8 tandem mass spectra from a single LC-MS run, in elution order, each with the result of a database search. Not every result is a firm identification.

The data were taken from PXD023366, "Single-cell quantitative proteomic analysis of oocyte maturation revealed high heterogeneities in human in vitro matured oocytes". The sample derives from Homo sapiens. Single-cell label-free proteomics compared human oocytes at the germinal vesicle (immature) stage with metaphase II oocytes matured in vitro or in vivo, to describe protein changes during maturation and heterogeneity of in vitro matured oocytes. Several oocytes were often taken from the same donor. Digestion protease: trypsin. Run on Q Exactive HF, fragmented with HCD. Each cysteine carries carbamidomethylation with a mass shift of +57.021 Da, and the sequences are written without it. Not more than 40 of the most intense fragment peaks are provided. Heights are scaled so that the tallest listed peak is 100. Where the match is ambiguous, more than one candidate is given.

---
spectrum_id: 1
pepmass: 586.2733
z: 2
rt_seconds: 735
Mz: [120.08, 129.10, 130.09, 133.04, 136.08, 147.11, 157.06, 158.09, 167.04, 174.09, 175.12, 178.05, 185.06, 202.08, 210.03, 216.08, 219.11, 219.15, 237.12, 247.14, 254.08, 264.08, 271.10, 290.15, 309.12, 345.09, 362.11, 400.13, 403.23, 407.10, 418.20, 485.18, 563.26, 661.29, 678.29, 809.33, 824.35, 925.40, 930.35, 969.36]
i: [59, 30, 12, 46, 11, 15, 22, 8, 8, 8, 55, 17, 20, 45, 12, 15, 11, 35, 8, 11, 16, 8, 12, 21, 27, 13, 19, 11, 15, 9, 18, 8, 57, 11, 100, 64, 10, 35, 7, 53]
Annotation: [(290.15, "y2"), (418.20, "y3"), (661.29, "y5"), (824.35, "y6"), (925.40, "y7"), (247.14, "b2"), (219.15, "a2"), (120.08, "imm(F)"), (136.08, "imm(Y)")]
Sequence: FVTYQDQRD
Probability: 0.80

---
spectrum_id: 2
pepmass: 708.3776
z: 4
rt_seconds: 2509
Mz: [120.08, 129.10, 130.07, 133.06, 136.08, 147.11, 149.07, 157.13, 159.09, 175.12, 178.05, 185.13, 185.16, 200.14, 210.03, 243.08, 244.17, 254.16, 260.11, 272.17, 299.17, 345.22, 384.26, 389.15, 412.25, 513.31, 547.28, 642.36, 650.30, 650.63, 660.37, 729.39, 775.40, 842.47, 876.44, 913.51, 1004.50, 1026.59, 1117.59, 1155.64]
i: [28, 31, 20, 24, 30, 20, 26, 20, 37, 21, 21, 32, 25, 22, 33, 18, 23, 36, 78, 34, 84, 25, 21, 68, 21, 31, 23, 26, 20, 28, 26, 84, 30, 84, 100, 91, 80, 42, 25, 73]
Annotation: [(175.12, "y1"), (272.17, "y2"), (513.31, "y5"), (642.36, "y6"), (729.39, "y7"), (842.47, "y8"), (913.51, "y9"), (1026.59, "y10"), (1155.64, "y11"), (185.13, "b2"), (254.16, "y2-H2O"), (157.13, "a2")]
Sequence: AIIEEGDKEIATKM[Oxidation]QELALSEGALPR with an M+2 precursor
Probability: 0.90

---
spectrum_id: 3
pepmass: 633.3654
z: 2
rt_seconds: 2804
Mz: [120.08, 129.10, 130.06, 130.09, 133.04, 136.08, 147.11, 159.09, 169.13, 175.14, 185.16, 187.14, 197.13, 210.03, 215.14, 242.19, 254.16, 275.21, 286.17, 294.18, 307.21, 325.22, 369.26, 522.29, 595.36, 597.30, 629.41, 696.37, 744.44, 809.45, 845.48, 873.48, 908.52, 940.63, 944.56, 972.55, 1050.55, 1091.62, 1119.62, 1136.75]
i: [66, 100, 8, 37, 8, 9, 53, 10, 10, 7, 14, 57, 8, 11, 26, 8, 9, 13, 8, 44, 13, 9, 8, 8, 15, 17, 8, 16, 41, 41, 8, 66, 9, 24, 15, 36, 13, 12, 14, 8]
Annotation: [(147.11, "y1"), (294.18, "y2"), (522.29, "y4"), (629.41, "b5"), (744.44, "b6"), (873.48, "b7"), (972.55, "b8"), (1119.62, "b9"), (129.10, "y1-H2O"), (130.09, "y1-NH3"), (845.48, "a7"), (944.56, "a8"), (1091.62, "a9"), (120.08, "imm(F)")]
Sequence: RIIFVDEVFK
Probability: 0.99

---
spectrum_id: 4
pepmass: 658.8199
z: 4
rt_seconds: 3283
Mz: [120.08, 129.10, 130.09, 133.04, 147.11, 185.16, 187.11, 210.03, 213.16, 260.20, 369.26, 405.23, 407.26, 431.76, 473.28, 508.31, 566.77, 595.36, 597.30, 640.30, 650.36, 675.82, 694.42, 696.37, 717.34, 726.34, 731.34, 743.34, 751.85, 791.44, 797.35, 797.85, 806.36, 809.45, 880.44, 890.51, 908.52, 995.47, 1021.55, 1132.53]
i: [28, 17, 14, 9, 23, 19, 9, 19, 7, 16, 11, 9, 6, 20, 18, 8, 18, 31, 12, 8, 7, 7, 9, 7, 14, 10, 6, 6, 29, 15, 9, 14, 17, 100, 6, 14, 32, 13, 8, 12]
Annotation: no assignments
Sequence: none found

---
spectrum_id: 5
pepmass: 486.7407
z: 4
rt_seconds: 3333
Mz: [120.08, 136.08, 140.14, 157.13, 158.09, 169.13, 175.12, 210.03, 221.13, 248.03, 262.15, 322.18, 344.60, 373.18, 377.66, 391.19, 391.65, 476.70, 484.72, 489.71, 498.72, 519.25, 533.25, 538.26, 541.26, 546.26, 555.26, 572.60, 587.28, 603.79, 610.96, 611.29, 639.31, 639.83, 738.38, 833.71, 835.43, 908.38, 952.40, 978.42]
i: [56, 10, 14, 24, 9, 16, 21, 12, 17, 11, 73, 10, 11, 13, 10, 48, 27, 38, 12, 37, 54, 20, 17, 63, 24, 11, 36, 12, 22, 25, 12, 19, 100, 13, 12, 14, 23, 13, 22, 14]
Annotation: [(175.12, "y1"), (262.15, "y2"), (391.19, "y3"), (538.26, "y4"), (639.31, "y5"), (738.38, "y6"), (835.43, "y7"), (158.09, "y1-NH3"), (373.18, "y3-H2O"), (978.42, "b9-H2O"), (157.13, "a2"), (120.08, "imm(F)")]
Sequence: LATQSNEITIPVTFESR with a calcium ion in place of two protons (+37.947 Da); the site is not settled
Probability: 0.40

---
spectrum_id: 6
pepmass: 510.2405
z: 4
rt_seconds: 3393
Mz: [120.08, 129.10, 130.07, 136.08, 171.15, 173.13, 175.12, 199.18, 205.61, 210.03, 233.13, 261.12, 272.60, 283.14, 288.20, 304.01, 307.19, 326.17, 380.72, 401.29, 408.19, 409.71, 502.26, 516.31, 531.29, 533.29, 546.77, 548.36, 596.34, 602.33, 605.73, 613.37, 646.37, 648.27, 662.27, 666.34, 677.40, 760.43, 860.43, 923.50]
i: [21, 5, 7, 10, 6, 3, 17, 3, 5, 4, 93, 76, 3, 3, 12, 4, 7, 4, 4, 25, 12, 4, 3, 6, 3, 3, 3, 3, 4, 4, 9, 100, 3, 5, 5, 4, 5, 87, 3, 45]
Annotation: [(175.12, "y1"), (288.20, "y2"), (531.29, "y4"), (602.33, "y5"), (605.73, "b11 2+"), (662.27, "b12 2+"), (120.08, "imm(F)")]
Sequence: GGHFAAFEEPELLAQDIR plus a calcium ion in place of two protons (+37.947 Da), site not determined
Probability: 0.40

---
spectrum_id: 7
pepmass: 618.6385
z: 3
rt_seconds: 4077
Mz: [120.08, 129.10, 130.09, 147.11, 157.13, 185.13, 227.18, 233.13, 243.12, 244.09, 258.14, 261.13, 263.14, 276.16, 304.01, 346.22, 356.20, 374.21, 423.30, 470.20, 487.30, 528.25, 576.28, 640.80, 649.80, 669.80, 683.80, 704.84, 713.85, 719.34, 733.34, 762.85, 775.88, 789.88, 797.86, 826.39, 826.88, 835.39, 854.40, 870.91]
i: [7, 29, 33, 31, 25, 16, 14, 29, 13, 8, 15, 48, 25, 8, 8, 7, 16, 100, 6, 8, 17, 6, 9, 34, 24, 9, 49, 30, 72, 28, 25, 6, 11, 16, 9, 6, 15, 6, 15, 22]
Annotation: [(147.11, "y1"), (276.16, "y2"), (713.85, "y12 2+"), (835.39, "y14 2+"), (870.91, "y15 2+"), (185.13, "b2"), (129.10, "y1-H2O"), (130.09, "y1-NH3"), (258.14, "y2-H2O"), (704.84, "y12-H2O 2+"), (762.85, "y13-NH3 2+"), (826.39, "y14-H2O 2+"), (826.88, "y14-NH3 2+"), (157.13, "a2"), (120.08, "imm(F)")]
Sequence: LAQDPFPLYPGEVLEK with a calcium ion in place of two protons (+37.947 Da); the site is not settled
Probability: 0.40

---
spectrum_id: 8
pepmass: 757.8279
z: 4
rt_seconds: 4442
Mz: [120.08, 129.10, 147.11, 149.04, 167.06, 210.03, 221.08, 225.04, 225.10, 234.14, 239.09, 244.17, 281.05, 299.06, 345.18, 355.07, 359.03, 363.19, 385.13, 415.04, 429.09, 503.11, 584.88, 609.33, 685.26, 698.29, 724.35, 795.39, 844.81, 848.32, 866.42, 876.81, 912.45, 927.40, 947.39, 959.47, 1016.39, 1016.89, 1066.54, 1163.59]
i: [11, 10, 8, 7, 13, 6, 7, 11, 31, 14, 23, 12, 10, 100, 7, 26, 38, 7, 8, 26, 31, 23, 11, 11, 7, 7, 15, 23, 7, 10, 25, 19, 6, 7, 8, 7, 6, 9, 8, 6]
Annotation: [(147.11, "y1"), (234.14, "y2"), (363.19, "y3"), (609.33, "y5"), (724.35, "y6"), (795.39, "y7"), (866.42, "y8"), (1066.54, "y10"), (1163.59, "y11"), (225.10, "b2"), (385.13, "b3"), (698.29, "b6"), (876.81, "b15 2+"), (129.10, "y1-H2O"), (345.18, "y3-H2O"), (1016.39, "b18-H2O 2+"), (1016.89, "b18-NH3 2+"), (120.08, "imm(F)")]
Sequence: SHCIAEVENDEM[Oxidation]PADLPSLAADFVESK + a calcium ion in place of two protons (+37.947 Da) (site open)
Probability: 0.90